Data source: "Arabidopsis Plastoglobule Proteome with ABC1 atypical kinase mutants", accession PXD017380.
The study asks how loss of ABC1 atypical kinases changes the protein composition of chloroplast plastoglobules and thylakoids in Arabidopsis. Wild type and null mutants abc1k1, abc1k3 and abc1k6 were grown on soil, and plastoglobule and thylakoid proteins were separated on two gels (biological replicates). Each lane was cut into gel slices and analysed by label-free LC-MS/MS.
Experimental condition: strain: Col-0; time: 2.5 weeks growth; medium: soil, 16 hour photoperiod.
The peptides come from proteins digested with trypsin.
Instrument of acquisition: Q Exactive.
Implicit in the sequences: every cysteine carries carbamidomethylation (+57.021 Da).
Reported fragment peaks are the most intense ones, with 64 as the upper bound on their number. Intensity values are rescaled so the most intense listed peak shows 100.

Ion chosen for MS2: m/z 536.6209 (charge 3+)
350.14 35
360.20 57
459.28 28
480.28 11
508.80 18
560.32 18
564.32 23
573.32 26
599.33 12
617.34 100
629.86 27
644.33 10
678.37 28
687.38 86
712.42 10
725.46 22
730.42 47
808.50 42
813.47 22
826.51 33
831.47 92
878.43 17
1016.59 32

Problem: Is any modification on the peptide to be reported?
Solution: Negative.

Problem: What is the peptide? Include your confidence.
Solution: AYDLEGKTIGTVGAGR - confident, 99%

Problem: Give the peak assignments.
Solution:
617.34: y7
831.47: y9
687.38: y14(2+)
360.20: y4
730.42: y8
350.14: b3
1016.59: y11
678.37: y14-H2O(2+)
629.86: y13(2+)
573.32: y12(2+)
564.32: y12-H2O(2+)
813.47: y9-H2O
508.80: y11(2+)
560.32: y6
878.43: b8
599.33: y7-H2O
480.28: y10(2+)
712.42: y8-H2O
644.33: b13-H2O(2+)

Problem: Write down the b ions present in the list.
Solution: b3 and b8.

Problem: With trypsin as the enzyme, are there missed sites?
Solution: 1, after K7.

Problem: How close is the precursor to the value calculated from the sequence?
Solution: Calculated m/z 536.6178 implies an error of +5.8 ppm.

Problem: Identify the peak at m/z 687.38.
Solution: At m/z 687.38: y14(2+), corresponding to the last 14 residues (DLEGKTIGTVGAGR), charge 2+.